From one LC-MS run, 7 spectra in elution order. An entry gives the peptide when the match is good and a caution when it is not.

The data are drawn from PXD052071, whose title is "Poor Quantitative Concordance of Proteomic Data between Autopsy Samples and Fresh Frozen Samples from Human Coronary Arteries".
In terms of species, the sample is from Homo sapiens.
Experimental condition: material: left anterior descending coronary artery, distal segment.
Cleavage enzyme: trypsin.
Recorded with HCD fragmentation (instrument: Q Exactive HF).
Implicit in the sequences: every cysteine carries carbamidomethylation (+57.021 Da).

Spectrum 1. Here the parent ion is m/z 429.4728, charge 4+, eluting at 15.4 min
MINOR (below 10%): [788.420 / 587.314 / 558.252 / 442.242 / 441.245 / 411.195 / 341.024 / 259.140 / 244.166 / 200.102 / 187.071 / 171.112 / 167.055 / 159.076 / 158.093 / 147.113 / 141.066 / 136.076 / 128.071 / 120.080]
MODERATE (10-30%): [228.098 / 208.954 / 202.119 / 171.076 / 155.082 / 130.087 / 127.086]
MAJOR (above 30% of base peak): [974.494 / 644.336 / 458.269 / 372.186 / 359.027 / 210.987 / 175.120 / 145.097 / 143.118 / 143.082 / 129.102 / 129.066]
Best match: unknown

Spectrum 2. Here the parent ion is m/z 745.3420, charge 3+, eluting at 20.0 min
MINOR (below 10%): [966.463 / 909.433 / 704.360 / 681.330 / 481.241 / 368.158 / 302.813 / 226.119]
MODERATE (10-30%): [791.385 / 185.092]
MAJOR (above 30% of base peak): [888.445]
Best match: TEHLASSSEDSTTPSAQTQEK (0.90)
Mods: none | Formula: C89H144N26O41 | Taxon: Homo sapiens
Ion assignments:
int(PS)	185.092
b3+	368.158
b4+	481.241
y6+	704.360
y7+	791.385
y8+	888.445

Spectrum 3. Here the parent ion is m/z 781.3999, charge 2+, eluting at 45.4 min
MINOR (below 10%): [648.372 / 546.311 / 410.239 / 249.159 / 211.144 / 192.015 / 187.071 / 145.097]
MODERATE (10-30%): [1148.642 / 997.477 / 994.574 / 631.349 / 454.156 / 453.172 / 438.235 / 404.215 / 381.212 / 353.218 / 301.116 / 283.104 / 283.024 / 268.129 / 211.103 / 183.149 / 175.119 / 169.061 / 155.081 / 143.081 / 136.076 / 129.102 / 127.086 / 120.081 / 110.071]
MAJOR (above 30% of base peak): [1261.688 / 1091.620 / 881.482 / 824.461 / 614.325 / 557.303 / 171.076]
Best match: unidentified

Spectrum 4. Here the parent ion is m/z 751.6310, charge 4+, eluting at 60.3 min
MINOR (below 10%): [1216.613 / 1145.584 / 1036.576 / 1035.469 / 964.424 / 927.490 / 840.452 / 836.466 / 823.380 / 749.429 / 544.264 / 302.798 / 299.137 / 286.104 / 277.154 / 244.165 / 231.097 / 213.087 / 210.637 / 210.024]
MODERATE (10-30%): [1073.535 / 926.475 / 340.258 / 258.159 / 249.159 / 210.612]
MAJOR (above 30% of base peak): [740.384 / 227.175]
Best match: IILYYTEPGSHVSQEAAAFSVPVMTHR (0.60); another sequence or form (0.40)
Ion assignments:
int(TE-H2O)	213.087
b2+	227.175
int(TE)	231.097
int(LY-CO)	249.159
int(LY)	277.154
b3+	340.258
y4+	544.264
y6+	740.384
y8+	926.475

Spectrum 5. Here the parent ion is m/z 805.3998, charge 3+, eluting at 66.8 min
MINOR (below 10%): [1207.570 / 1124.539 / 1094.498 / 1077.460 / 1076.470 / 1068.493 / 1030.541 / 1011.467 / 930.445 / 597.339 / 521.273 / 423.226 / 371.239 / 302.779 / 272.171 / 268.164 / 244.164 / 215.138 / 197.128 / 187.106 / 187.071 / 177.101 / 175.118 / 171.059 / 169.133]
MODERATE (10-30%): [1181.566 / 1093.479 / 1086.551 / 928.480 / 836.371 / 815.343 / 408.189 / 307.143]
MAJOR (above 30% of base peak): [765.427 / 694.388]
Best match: LNDGHFMPVLGFGTYAPPEVPR (0.99)
Mods: none | Formula: C112H164N28O30S
Ion assignments:
int(PV-CO)	169.133
y1+	175.118
int(PV)	197.128
y2+	272.171
y3+	371.239
y5+	597.339
y6+	694.388
y7+	765.427
b7+	815.343
y8+	928.480
b9+	1011.467
y10+	1086.551
b10+	1124.539
b11+	1181.566

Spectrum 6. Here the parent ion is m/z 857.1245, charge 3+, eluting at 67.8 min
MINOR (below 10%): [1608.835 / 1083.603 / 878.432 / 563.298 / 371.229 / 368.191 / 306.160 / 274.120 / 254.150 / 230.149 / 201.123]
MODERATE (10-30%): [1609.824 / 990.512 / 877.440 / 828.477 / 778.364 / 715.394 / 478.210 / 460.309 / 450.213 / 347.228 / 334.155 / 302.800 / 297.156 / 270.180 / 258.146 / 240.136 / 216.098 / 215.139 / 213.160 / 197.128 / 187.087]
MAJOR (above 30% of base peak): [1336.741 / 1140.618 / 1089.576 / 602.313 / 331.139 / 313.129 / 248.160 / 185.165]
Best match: GSWFLTGVLGSQPVGGQAHMVLVTK (0.90)
Mods: none | Formula: C117H185N31O32S | Taxon: Homo sapiens
Ion assignments:
int(VL-CO)	185.165
int(PV)	197.128
int(VT)	201.123
int(VL)	213.160
int(LT)	215.139
int(SQ)	216.098
y2-H2O+	230.149
int(TGV-H2O)	240.136
y2+	248.160
int(PVG)	254.150
int(TGV)	258.146
int(GVL)	270.180
int(SW)	274.120
int(WF-CO)	306.160
b3-H2O+	313.129
b3+	331.139
int(WF)	334.155
y3+	347.228
int(LTGV)	371.229
a4+	450.213
y4+	460.309
b4+	478.210
y10+	1083.603
y11+	1140.618
y13+	1336.741
y16+	1608.835

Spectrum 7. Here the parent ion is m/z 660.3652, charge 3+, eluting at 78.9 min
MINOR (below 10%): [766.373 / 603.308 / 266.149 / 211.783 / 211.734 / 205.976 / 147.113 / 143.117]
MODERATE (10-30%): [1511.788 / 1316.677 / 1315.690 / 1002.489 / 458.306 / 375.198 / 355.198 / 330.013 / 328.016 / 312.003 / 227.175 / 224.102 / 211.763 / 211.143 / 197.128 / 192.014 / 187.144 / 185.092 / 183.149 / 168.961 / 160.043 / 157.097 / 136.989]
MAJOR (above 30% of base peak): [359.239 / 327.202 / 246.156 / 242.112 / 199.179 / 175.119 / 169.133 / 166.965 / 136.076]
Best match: unknown